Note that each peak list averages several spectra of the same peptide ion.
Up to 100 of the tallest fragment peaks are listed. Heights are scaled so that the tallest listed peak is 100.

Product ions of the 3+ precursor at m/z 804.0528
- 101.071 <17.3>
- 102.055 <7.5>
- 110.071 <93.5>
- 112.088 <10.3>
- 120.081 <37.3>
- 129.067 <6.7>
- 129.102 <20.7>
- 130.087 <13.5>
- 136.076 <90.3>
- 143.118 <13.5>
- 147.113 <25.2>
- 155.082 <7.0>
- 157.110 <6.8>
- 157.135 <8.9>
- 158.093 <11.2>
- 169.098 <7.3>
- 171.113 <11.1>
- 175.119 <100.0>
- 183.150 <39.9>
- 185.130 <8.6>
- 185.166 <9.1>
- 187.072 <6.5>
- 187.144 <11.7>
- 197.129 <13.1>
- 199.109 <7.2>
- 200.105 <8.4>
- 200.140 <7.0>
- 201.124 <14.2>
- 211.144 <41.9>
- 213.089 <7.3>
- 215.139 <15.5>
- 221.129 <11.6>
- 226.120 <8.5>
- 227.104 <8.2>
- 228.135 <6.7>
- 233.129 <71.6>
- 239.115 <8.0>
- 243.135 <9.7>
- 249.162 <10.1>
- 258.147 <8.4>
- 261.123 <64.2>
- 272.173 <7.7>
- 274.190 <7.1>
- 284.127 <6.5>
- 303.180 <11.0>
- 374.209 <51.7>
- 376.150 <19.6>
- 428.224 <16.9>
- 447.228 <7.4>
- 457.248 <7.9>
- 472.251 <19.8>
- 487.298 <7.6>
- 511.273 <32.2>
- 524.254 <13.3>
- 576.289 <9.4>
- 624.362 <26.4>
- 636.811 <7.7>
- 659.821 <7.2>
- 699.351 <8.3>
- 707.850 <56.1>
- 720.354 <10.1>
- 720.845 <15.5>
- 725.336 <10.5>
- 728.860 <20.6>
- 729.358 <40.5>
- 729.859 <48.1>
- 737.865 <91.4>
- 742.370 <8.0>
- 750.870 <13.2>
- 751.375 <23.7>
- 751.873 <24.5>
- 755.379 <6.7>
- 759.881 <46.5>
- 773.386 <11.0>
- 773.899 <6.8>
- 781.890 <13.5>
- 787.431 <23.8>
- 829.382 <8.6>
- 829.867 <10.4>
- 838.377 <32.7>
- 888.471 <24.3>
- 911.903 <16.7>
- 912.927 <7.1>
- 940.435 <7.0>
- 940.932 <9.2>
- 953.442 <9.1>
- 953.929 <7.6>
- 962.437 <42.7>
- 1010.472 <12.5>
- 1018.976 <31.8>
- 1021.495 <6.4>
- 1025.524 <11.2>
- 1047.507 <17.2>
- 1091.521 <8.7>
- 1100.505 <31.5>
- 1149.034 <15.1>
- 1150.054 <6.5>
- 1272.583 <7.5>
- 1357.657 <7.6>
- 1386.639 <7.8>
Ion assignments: 175.119 -> y1 +R | 303.180 -> y2 +Q | 511.273 -> y4 +HA | 624.362 -> y5 +L | 787.431 -> y6 +Y | 888.471 -> y7 +T | 1025.524 -> y8 +H | 838.377 -> y14(2+) | 911.903 -> y15(2+) +F | 962.437 -> y16(2+) +T | 1100.505 -> y18(2+) +YI | 1149.034 -> y19(2+) +P | 211.144 -> b2 +LP | 374.209 -> b3 +Y | 487.298 -> b4 +I | 1018.976 -> b17(2+) | 157.110 -> y1-H2O | 158.093 -> y1-NH3 | 829.382 -> y14-H2O(2+) | 829.867 -> y14-NH3(2+) | 953.442 -> y16-H2O(2+) | 953.929 -> y16-NH3(2+) | 1010.472 -> y17-NH3(2+) | 1091.521 -> y18-H2O(2+) | 183.150 -> a2 | 187.144 -> int(IT-CO) | 197.129 -> int(IT-H2O) | 200.105 -> int(AQ) | 215.139 -> int(IT) | 233.129 -> int(PY-CO) | 239.115 -> int(HT) | 261.123 -> int(PY) | 101.071 -> imm Q | 102.055 -> imm E | 110.071 -> imm H | 112.088 -> imm R-NH3 | 120.081 -> imm F | 136.076 -> imm Y
Candidate peptides:
  LPYITFPEGSEEHTYLHAQR, carrying a sodium ion in place of a proton (+21.982 Da) at an undetermined site	high, 99%

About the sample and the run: The sample derives from Escherichia coli. The method of fragmentation was HCD.